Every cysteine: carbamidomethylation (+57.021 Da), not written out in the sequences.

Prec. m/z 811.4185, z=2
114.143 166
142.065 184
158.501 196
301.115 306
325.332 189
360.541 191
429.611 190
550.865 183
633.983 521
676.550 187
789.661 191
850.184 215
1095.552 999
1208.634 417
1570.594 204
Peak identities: y10 at 1095.552; y11 +L at 1208.634; b4 at 301.115
Proposed peptide: GDGAILTATQNGYGKR (toss-up)

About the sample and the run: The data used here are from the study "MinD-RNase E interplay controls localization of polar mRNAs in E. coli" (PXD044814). The sample was obtained from Escherichia coli. Sample conditions: strain: chi1488 (minicell-producing); material: minicells (cell poles); extract: anti-GFP pull-down of MS2-GFP-bound RNA, on-bead tryptic digest. The sample was digested using trypsin. Instrument = Q Exactive Plus. Fragment m/z values are singly charged equivalents where a charge could be assigned, and as recorded otherwise.